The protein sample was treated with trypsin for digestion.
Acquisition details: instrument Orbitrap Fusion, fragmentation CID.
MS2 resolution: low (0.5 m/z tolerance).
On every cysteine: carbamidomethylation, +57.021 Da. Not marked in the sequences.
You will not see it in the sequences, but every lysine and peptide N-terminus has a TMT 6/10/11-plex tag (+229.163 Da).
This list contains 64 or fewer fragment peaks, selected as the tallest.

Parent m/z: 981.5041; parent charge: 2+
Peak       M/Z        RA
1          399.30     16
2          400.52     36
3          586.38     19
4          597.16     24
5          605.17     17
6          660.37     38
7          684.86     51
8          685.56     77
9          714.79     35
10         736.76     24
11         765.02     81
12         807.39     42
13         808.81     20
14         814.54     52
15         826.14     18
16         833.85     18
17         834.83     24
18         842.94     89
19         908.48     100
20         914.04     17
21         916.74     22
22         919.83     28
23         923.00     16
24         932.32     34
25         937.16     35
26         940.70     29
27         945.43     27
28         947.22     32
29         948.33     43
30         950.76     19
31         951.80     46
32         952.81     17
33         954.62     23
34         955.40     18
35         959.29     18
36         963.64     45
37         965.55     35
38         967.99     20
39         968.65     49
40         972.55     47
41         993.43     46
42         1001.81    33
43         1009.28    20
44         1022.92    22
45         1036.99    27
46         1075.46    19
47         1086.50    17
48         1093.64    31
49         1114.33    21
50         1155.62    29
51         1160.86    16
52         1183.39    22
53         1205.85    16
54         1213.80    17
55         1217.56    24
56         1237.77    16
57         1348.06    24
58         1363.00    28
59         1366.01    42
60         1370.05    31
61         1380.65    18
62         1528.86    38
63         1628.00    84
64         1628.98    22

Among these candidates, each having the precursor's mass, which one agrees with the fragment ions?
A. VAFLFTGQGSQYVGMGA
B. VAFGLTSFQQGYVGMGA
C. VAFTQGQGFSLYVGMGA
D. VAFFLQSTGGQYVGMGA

VAFLFTGQGSQYVGMGA, labeled A.

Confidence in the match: firm
Fragment annotation: b2 = 400.52, y6 = 597.16, b4 = 660.37, b5 = 807.39, b6 = 908.48, b7 = 965.55, prec-H2O++ = 972.55, b8 = 1093.64, y12 = 1155.62, b10 = 1237.77, b12 = 1528.86, b13 = 1628.00, b13 M+1 = 1628.98